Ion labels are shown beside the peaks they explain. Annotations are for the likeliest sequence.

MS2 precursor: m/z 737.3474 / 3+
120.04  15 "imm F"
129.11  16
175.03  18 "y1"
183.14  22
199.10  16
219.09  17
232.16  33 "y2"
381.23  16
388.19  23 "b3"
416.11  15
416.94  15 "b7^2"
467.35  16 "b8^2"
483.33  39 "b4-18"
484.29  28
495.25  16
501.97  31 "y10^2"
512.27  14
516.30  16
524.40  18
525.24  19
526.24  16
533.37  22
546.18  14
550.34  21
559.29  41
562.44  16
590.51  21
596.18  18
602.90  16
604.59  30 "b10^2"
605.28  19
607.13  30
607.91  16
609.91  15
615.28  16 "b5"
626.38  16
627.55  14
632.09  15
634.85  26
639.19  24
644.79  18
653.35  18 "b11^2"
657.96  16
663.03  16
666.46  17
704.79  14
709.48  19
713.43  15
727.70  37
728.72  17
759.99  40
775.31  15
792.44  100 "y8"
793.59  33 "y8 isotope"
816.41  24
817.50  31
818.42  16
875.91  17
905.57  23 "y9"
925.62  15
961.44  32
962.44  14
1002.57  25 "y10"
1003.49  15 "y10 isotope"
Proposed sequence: IHHLNC[+57.0215]GTDC[+57.0215]PLGGALFDGR [confident]
Modified residues: carbamidomethylation on C6 and carbamidomethylation on C10
Formula: C93H144N30O29S2
Calculated monoisotopic mass: 2209.0157 Da
Precursor mass error: +2.1 ppm
Matched intensity: 32%
Bonds covered: 9 of 19
Source protein: MBL fold metallo-hydrolase (N4G62_03160, A0ABU5LM63)
Protein positions: 3-22
Observed mass: 2209.020 Da
Order not shown by the fragments: I1-H3, L4-N5, C6-G7, D9-C10, G13-D18

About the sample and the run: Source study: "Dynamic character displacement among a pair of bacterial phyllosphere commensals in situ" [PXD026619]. The study's record names Rhizobium sp. Leaf68 and Sphingomonas sp. Leaf257. Proteolysis was carried out with trypsin. The measurements used Orbitrap Fusion as the mass spectrometer and HCD for fragmentation. MS2 resolution: low (0.5 m/z tolerance).